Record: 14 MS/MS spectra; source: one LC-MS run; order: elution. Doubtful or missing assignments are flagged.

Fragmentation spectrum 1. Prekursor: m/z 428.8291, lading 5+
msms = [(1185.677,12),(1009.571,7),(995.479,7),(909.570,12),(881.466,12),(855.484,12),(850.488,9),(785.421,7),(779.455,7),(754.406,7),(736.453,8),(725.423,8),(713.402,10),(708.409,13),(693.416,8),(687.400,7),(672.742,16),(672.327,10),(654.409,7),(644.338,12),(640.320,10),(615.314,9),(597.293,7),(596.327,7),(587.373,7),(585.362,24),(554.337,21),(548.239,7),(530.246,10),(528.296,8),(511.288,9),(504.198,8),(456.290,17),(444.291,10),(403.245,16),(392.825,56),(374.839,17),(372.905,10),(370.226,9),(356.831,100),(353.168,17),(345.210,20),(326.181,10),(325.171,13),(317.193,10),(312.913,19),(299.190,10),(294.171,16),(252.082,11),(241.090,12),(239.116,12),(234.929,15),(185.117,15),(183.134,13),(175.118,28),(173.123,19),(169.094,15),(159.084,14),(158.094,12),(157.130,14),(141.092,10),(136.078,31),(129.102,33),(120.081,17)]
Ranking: unassigned
Measured neutral mass: 2139.109 Da

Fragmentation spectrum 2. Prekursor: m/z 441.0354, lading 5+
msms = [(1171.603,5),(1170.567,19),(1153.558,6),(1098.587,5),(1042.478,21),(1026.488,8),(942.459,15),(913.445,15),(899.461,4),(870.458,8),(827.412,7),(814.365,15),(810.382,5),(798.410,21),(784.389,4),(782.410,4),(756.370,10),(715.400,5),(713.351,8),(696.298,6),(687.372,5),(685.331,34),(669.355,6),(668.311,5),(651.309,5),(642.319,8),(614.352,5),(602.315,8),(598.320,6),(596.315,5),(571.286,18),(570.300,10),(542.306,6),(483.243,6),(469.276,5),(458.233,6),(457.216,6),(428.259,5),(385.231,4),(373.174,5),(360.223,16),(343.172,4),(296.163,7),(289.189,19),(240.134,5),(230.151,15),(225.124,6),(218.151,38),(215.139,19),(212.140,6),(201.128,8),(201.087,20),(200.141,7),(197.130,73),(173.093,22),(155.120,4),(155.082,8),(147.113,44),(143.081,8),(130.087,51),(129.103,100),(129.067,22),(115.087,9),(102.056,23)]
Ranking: no peptide assigned
Measured neutral mass: 2200.141 Da

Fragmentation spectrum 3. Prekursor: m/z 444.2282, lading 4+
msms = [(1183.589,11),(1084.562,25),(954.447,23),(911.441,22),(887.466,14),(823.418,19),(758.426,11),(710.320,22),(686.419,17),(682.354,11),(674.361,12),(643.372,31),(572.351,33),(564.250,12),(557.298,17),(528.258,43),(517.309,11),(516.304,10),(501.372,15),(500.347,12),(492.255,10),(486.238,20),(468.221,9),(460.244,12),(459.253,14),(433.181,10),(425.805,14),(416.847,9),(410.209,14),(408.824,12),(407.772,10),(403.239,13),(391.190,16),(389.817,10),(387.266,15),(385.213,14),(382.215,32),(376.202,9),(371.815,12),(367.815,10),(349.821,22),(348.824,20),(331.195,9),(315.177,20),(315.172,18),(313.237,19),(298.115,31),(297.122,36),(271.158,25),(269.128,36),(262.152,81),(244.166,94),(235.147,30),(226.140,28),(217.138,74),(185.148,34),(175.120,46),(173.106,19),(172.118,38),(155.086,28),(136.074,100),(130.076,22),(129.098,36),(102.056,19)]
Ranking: {"EAGGLYVLGTERHESR": "90%"}
Explained intensity: 28% | Cleavages seen: 6 of 15 | Measured neutral mass: 1772.884 Da
Labelled peaks: 175.120 y1+ | 262.152 y2+ | 391.190 y3+ | 528.258 y4+ | 486.238 y8++ | 1084.562 y9+ | 954.447 y8-NH3+ | 297.122 b4-H2O+ | 410.209 b5-H2O+ | 102.056 a1+ | 136.074 imm. Y

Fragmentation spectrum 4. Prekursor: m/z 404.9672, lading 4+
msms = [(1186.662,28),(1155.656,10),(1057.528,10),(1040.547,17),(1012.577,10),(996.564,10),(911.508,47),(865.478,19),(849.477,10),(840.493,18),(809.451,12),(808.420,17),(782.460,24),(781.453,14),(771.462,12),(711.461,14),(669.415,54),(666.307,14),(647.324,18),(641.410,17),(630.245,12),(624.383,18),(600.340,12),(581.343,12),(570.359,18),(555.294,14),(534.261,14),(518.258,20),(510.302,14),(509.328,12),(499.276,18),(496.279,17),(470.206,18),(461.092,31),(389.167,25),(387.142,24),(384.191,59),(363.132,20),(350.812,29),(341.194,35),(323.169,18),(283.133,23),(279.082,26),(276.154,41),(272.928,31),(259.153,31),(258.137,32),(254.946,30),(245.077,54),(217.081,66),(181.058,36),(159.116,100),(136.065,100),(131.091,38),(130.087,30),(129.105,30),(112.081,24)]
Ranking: {"SVDEAALRKEIEEK": "40%"}
Measured neutral mass: 1615.840 Da
Labelled peaks: 276.154 y2+ | 647.324 y5+ | 1186.662 y10+ | 130.087 y1-NH3+ | 159.116 a2+

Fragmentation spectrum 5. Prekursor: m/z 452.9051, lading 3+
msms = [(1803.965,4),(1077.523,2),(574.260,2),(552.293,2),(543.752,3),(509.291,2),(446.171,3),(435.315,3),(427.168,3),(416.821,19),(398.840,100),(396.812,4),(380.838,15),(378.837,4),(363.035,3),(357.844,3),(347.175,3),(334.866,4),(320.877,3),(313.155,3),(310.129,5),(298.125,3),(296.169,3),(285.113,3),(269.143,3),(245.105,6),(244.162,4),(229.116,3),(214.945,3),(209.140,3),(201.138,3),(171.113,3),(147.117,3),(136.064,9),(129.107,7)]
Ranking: no reliable match
Measured neutral mass: 1355.693 Da

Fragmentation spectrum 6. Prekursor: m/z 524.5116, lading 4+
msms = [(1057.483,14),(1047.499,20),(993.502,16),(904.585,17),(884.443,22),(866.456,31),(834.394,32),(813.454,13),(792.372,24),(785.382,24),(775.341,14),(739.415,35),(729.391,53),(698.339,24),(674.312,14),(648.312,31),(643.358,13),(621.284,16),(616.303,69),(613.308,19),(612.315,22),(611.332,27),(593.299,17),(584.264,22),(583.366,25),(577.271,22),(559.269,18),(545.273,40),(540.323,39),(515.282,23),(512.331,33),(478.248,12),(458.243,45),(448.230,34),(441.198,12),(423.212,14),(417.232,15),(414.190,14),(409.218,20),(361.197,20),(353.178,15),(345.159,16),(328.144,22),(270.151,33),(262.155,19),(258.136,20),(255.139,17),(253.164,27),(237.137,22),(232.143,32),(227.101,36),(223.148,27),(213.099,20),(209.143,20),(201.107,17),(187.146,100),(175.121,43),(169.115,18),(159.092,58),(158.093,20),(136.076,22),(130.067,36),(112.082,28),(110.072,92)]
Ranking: unidentified
Measured neutral mass: 2094.017 Da

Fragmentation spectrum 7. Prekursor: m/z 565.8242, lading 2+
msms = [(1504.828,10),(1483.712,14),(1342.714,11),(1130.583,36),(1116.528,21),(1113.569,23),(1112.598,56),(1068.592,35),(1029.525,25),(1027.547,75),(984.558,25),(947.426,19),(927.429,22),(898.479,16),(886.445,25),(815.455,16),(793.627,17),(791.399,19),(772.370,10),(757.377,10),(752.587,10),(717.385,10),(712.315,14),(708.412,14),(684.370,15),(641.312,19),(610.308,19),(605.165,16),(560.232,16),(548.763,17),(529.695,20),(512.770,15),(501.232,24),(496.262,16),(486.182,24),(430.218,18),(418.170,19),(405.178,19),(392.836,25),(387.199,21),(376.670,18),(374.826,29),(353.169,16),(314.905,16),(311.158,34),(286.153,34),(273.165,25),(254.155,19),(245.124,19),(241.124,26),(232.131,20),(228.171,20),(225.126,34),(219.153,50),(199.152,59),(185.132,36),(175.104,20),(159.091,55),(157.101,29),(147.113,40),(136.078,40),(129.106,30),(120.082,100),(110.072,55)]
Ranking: unidentified
Measured neutral mass: 1129.634 Da

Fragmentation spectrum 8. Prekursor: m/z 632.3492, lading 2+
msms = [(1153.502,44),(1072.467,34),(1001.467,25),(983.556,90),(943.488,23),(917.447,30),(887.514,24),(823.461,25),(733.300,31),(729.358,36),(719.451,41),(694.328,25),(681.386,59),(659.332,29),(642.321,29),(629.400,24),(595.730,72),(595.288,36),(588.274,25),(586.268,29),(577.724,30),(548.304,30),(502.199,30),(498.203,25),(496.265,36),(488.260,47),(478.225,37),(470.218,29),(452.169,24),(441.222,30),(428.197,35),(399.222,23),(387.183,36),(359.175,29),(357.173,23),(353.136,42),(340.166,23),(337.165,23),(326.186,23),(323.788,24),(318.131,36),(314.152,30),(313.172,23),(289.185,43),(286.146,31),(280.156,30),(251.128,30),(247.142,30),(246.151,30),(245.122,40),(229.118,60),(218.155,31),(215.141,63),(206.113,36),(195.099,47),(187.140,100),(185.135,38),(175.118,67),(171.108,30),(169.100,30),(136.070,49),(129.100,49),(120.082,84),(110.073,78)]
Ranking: no reliable match
Measured neutral mass: 1262.684 Da

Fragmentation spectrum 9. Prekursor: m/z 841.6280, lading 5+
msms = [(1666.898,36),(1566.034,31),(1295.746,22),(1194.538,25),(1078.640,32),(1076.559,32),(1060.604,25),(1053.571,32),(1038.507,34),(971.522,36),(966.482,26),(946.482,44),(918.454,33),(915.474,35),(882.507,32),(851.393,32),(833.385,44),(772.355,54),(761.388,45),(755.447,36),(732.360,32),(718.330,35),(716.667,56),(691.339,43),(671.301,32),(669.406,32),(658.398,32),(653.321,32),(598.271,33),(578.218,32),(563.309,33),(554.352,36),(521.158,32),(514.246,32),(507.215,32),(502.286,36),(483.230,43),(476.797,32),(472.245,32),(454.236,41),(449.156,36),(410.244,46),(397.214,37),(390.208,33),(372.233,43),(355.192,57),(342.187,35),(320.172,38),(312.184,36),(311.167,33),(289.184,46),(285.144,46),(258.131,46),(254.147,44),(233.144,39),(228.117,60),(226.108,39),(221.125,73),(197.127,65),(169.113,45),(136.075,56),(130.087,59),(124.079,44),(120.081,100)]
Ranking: unknown
Measured neutral mass: 4203.104 Da

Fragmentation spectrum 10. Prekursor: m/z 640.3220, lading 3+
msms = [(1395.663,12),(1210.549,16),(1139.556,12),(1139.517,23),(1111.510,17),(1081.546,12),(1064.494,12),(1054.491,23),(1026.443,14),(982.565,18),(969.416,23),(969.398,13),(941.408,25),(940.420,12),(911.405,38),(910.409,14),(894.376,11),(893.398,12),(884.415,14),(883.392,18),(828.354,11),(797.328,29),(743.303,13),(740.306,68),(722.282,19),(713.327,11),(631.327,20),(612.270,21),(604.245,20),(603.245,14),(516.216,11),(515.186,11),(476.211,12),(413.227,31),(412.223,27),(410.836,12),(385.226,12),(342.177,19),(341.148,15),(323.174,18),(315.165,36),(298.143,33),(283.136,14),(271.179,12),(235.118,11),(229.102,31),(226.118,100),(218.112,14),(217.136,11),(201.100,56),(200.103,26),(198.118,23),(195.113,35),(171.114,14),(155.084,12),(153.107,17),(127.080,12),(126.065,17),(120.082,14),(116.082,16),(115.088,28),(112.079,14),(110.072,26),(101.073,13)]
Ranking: {"LGPQDFDHPMIAALPPQA via the M+1 peak": "85%"}
Explained intensity: 19% | Cleavages seen: 5 of 17 | Measured neutral mass: 1917.944 Da (M+1 peak)
Labelled peaks: 218.112 y2+ | 315.165 y3+ | 412.223 y4+ | 171.114 b2+ | 910.409 b8+ | 200.103 y2-H2O+ | 298.143 y3-NH3+ | 101.073 imm. Q | 110.072 imm. H | 120.082 imm. F | 911.405 b8+ 13C

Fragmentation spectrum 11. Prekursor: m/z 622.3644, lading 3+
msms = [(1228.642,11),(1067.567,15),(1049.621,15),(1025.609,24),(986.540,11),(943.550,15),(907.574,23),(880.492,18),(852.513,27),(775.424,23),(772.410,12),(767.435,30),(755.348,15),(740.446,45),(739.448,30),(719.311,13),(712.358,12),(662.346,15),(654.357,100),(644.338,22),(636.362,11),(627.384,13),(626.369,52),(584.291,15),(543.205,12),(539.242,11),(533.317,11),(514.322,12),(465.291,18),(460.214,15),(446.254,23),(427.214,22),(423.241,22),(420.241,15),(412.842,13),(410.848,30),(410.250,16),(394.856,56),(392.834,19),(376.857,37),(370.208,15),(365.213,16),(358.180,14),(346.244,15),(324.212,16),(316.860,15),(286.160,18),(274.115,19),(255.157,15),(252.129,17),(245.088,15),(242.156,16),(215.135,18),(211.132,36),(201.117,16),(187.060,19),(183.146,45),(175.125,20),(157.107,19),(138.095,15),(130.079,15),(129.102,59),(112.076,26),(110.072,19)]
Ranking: {"ARPISELIPLLESGELK": "55%"}
Measured neutral mass: 1864.071 Da
Labelled peaks: 446.254 y4+ | 662.346 y6+ | 775.424 y7+ | 654.357 b6+ | 767.435 b7+ | 129.102 y1-H2O+ | 211.132 b4-NH3++ | 739.448 a7+

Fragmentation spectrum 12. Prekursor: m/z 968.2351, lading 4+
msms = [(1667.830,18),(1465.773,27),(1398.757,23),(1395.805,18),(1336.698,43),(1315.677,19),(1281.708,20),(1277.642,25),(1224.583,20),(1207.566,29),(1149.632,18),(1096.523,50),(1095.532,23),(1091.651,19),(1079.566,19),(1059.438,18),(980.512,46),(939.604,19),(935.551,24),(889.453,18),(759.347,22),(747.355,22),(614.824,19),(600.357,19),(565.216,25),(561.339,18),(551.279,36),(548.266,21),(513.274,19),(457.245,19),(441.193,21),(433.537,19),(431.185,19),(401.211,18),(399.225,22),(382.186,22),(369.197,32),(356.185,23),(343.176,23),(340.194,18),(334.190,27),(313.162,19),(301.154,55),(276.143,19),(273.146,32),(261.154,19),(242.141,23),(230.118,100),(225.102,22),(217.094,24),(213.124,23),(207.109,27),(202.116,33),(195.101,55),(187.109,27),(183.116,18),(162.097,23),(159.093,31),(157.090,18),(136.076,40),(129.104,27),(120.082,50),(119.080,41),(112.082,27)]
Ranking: {"TQAVLDAFADRTESVDTLDGVTVELKDTSAWFNVR": "60%"}
Measured neutral mass: 3868.911 Da
Labelled peaks: 980.512 y8+ | 1095.532 y9+ | 548.266 y9++ | 1336.698 y11+ | 1465.773 y12+ | 230.118 b2+ | 301.154 b3+ | 1315.677 b25-NH3++ | 202.116 a2+ | 120.082 imm. F | 159.093 imm. W

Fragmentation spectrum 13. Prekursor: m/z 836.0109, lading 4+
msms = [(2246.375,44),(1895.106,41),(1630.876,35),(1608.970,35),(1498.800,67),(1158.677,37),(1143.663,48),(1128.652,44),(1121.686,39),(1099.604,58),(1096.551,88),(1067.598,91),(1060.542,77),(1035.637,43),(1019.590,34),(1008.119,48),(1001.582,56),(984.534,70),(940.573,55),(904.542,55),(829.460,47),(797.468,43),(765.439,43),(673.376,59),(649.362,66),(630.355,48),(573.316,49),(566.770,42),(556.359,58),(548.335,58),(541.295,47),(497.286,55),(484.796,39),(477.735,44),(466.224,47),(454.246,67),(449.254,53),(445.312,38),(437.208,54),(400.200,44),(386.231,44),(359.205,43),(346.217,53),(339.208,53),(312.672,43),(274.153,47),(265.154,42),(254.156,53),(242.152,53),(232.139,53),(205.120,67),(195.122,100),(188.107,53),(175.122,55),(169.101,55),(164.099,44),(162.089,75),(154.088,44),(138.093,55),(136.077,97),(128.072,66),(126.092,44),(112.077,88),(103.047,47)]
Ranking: unknown
Measured neutral mass: 3340.014 Da

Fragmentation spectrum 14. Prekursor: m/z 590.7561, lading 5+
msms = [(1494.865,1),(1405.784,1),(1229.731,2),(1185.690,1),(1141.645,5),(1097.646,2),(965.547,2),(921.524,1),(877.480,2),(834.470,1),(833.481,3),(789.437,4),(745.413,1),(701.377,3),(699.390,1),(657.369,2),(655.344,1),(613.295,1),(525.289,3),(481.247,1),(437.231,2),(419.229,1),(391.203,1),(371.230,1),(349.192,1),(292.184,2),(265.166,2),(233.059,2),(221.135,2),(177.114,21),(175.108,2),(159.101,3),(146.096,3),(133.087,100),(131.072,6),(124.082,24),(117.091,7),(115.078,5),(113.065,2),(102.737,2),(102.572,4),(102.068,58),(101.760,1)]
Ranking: no confident match
Measured neutral mass: 2948.744 Da

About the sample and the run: Biological source: Corynebacterium glutamicum ATCC 13032. The sample: strain: ATCC 13032; genotype: wild type; material: cells; medium: glucose minimal medium; time: late exponential phase; treatment: regular iron; dose: 36 µM iron. The enzyme used for digestion was trypsin. Which instrument? TripleTOF 6600.